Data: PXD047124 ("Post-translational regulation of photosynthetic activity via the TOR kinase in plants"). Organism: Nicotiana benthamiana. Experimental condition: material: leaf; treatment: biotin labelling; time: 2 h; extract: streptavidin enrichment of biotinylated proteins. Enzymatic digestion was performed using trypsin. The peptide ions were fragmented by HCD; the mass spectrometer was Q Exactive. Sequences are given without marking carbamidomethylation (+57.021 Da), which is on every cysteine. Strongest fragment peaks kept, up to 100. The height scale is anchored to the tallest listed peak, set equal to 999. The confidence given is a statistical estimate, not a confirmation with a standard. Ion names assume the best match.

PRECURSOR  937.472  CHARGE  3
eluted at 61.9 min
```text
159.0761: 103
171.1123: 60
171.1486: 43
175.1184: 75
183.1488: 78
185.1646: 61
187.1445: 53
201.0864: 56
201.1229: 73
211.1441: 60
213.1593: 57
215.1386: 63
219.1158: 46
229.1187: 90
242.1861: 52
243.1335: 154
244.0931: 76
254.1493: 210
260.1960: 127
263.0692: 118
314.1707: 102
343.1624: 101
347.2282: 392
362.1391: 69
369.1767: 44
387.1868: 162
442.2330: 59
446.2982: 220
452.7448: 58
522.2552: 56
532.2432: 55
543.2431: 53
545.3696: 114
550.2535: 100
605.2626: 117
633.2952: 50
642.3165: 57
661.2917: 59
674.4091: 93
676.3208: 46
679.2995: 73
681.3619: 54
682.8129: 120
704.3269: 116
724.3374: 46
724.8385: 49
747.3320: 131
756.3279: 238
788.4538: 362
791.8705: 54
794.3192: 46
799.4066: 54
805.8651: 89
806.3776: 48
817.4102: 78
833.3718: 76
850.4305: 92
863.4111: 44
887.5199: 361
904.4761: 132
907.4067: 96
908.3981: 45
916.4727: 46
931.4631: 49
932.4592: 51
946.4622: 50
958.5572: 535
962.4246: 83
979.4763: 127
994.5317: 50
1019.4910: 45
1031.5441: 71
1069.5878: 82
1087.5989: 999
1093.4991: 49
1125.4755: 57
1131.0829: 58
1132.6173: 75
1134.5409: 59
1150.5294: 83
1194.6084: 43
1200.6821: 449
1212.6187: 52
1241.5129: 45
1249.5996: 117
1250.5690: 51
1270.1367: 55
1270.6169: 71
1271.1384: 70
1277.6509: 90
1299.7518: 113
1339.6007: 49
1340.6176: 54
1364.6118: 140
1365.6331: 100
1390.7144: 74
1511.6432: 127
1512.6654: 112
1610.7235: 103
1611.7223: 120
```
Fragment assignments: 159.08 -> b2 | 171.11 -> internal AV | 185.16 -> internal VI-CO | 201.09 -> internal EA | 201.12 -> internal SL | 213.16 -> internal VI | 215.14 -> y4-NH3++ | 229.12 -> internal LD | 242.19 -> y2-H2O | 243.13 -> internal IE | 244.09 -> internal NE | 254.15 -> b3-H2O | 260.20 -> y2 | 263.07 -> internal DM[+15.9949] | 314.17 -> internal IEA | 343.16 -> internal VNE | 347.23 -> y3 | 362.14 -> internal VDM[+15.9949] | 369.18 -> b4-H2O | 387.19 -> b4 | 442.23 -> internal VNEV | 446.30 -> y4 | 522.26 -> a5 | 532.24 -> b5-H2O | 545.37 -> y5 | 550.25 -> b5 | 661.29 -> b6-H2O | 674.41 -> y6 | 679.30 -> b6 | 682.81 -> b12++ | 747.33 -> b13-H2O++ | 756.33 -> b13++ | 788.45 -> y7 | 794.32 -> b7 | 805.87 -> b14++ | 887.52 -> y8 | 907.41 -> b8 | 931.46 -> precursor-H2O+++ | 958.56 -> y9 | 1069.59 -> y10-H2O | 1087.60 -> y10 | 1131.08 -> y20++ | 1150.53 -> b10 | 1200.68 -> y11 | 1212.62 -> y21++ | 1249.60 -> b11 | 1270.14 -> y22++ | 1299.75 -> y12 | 1364.61 -> b12 | 1511.64 -> b13 | 1610.72 -> b14 | 1611.72 -> b14 isotope
Proposed peptides: {"GTLDYEDLKDVDM[+15.9949]VIEAVNEVVSLK": 0.99}
Modifications: oxidation on M13
Calculated monoisotopic mass: 2809.3943 Da
Bonds covered: 21 of 24
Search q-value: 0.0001
Neutral mass: 2809.394 Da